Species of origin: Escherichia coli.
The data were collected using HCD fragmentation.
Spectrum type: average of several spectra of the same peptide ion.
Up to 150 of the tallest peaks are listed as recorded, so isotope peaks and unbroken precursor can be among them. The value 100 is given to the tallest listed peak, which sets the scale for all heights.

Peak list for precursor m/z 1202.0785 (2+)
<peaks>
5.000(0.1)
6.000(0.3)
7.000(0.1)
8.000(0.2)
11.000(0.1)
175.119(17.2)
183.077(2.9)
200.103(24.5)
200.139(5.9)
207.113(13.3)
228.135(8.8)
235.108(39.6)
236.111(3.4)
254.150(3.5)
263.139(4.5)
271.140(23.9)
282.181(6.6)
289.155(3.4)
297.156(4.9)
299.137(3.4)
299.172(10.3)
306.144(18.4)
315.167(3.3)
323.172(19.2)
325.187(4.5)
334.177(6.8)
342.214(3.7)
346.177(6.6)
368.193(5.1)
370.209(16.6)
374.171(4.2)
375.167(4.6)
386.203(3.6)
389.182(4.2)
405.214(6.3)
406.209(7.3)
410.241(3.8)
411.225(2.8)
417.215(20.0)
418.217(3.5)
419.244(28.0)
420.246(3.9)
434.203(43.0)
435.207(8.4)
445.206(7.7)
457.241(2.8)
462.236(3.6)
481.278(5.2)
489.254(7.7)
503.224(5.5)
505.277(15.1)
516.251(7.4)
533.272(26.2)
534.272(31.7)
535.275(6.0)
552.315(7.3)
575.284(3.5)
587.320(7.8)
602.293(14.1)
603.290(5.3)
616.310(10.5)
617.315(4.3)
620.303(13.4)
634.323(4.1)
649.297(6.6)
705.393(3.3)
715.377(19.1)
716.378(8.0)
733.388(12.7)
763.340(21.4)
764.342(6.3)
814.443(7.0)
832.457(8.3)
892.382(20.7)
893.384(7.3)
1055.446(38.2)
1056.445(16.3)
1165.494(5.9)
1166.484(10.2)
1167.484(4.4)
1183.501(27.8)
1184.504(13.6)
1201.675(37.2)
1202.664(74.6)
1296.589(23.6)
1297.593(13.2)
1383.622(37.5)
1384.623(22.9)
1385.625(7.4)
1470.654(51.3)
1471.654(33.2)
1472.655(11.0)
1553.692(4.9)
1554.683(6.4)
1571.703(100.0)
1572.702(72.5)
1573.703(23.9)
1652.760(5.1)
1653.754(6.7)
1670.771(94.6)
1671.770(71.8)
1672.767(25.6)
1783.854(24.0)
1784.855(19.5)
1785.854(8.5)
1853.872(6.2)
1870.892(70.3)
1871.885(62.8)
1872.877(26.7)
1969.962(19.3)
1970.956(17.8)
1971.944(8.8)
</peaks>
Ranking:
1) YAAQVSIVTSSLQYENDDLMR (prob. 99%)
Molecular formula: C103H163N27O37S
Calculated monoisotopic mass: 2402.1424 Da
Share of listed intensity explained: 84%
Protein: PFL-like enzyme TdcE (tdcE, P42632)
Residues: 391-411
Residues the ladder does not order: Y1-A2, L19-M20
Fragment matches:
175.119	y1
200.103	internal-AQ
200.139	internal-QV-CO
207.113	a2
228.135	internal-QV
235.108	b2
236.111	b2 isotope
271.140	internal-AAQ
297.156	internal-QVS-H2O
299.172	internal-AQV
306.144	b3
315.167	internal-QVS
370.209	internal-AAQV
386.203	internal-AQVS
405.214	internal-LQY
406.209	a4
419.244	y3
420.246	y3 isotope
434.203	b4
435.207	b4 isotope
505.277	a5
516.251	b5-NH3
533.272	b5
534.272	y4
535.275	y4 isotope
602.293	b6-H2O
603.290	b6-H2O isotope
620.303	b6
649.297	y5
705.393	a7
715.377	b7-H2O
716.378	b7-H2O isotope
733.388	b7
763.340	y6
764.342	y6 isotope
814.443	b8-H2O
832.457	b8
892.382	y7
893.384	y7 isotope
1055.446	y8
1056.445	y8 isotope
1165.494	y9-H2O
1166.484	y9-NH3
1167.484	y9-NH3 isotope
1183.501	y9
1184.504	y9 isotope
1296.589	y10
1297.593	y10 isotope
1383.622	y11
1384.623	y11 isotope
1385.625	y11 2nd isotope
1470.654	y12
1471.654	y12 isotope
1472.655	y12 2nd isotope
1553.692	y13-H2O
1554.683	y13-NH3
1571.703	y13
1572.702	y13 isotope
1573.703	y13 2nd isotope
1652.760	y14-H2O
1653.754	y14-NH3
1670.771	y14
1671.770	y14 isotope
1672.767	y14 2nd isotope
1783.854	y15
1784.855	y15 isotope
1785.854	y15 2nd isotope
1853.872	y16-NH3
1870.892	y16
1871.885	y16 isotope
1872.877	y16 2nd isotope
1969.962	y17
1970.956	y17 isotope
1971.944	y17 2nd isotope